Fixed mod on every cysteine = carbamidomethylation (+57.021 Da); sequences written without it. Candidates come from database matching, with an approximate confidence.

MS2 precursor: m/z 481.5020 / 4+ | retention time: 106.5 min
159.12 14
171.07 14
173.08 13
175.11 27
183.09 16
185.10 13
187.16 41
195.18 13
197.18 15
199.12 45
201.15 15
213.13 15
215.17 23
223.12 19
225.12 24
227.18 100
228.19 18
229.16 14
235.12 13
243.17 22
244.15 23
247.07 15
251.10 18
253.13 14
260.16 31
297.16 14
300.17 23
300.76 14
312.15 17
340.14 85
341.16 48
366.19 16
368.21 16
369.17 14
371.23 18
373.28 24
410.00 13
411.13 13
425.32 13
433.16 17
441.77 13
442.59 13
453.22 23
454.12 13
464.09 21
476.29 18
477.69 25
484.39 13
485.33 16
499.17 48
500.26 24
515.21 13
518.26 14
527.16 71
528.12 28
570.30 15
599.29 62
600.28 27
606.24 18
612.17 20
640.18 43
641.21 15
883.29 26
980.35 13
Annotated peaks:
175.11,y1
599.29,y4
499.17,y9++
371.23,b3
527.16,b4
640.18,b5
244.15,a2
528.12,b4 isotope
600.28,y4 isotope
641.21,b5 isotope
Peptide call: RDVRIEGTGILGGM(+15.99)NYR
Confidence: 75%
Could also be: something unlisted [25%]

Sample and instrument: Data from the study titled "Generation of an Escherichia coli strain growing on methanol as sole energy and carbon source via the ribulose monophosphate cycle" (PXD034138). Material from Escherichia coli was analysed. The study compares the proteome of an ancestral methanol-dependent Escherichia coli strain (BW25113 ΔfrmA ΔtpiA expressing mdh, hps and phi) grown on methanol plus pyruvate with that of an evolved synthetic methylotroph grown on methanol alone. Five biological replicate cultures per strain were harvested at mid-exponential phase and analysed by label-free proteomics. Cell pellets were lysed in 8 M urea by sonication, then reduced (TCEP), alkylated (iodoacetamide) and digested with trypsin. Peptides were desalted on C18 and analysed by nanoLC (M-Class, C18) on an Orbitrap Fusion Lumos. Experimental condition: material: cells. Enzyme: trypsin. Instrument | Orbitrap Fusion Lumos. Fragments were measured at unit resolution, so match them within 0.5 m/z.